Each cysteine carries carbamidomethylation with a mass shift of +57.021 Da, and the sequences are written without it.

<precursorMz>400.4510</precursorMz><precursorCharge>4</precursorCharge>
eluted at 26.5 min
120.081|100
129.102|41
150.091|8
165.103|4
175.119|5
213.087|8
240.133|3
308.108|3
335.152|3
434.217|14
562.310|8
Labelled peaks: y1 +R = 175.119 | y2 +C = 335.152 | y3 +V = 434.217 | y4 +K = 562.310 | b2 +FC = 308.108 | int(PD) = 213.087 | imm F = 120.081
Possible identities:
1) FCEKFPDLKVCR (0.90)
Formula: C71H111N19O19S2; Precursor mass error: +0.2 ppm; Share of listed intensity explained: 72%; Bonds covered: 5 of 11

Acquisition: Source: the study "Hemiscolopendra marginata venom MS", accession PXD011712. The origin of the sample is Hemiscolopendra marginata. Digestion: trypsin. The instrument in this experiment was Q Exactive.